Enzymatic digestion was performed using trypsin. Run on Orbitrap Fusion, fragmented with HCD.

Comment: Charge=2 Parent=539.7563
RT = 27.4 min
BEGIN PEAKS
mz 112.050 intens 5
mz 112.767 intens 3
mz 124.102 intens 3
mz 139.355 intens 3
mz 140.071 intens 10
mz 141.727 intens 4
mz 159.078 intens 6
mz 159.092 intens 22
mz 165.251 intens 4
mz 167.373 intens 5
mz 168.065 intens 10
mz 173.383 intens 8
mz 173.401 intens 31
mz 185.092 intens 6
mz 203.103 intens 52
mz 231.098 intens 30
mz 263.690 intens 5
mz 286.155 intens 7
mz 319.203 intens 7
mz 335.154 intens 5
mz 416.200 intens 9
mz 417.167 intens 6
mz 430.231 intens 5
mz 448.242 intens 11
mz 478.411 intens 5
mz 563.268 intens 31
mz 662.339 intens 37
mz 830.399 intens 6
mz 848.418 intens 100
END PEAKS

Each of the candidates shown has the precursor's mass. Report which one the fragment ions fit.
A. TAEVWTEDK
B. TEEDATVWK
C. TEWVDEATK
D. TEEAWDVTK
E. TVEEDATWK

(C)
Number of matched b and y ions: 0 for A, 2 for B, 6 for C, 2 for D and 0 for E.

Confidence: 0.99
Fragment annotation: 848.418 [y7], 203.103 [a2], 662.339 [y6], 563.268 [y5], 231.098 [b2], 159.092 [Imm-W], 448.242 [y4], 416.200 [y7-NH3^2+], 286.155 [WV internal], 319.203 [y3], 417.167 [DEAT internal], 830.399 [y7-H2O], 430.231 [y4-H2O]